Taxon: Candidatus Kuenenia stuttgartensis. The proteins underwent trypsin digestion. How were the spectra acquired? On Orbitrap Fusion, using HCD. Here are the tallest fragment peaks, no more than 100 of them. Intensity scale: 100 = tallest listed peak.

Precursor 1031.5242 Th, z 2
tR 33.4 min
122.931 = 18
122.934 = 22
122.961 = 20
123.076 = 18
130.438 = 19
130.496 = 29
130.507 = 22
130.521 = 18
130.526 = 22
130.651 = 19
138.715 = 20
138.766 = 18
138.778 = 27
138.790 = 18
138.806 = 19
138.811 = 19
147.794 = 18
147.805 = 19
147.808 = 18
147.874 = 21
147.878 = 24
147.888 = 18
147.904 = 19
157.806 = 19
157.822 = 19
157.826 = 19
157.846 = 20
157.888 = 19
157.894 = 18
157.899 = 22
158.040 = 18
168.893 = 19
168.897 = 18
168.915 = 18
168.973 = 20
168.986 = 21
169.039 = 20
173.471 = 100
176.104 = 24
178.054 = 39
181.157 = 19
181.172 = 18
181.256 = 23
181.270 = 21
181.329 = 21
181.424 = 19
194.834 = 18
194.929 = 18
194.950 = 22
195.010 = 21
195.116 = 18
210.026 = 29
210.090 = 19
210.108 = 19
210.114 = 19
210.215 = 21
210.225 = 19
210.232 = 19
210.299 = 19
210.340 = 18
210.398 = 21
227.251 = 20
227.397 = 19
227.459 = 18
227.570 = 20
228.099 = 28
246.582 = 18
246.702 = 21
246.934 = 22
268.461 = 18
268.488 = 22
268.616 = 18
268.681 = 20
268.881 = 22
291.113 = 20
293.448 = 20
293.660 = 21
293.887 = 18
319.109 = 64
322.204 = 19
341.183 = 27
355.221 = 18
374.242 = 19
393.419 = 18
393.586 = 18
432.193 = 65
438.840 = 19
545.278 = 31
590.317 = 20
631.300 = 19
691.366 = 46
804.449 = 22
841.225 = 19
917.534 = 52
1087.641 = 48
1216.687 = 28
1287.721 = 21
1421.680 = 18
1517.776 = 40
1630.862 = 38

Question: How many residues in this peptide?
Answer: Number of residues: 19.

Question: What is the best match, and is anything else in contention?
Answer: [Carbamidomethyl]-TC[Carbamidomethyl]IIDDAEGILITSEIGGK - highly likely, 85%

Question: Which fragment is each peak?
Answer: 291.11 a_2, 319.11 b_2, 374.24 y_4, 432.19 b_3, 545.28 b_4, 590.32 y_6, 691.37 y_7, 804.45 y_8, 917.53 y_9, 1087.64 y_11, 1216.69 y_12, 1287.72 y_13, 1517.78 y_15, 1630.86 y_16

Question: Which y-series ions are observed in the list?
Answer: y4, y6, y7, y8, y9, y11, y12, y13, y15 and y16.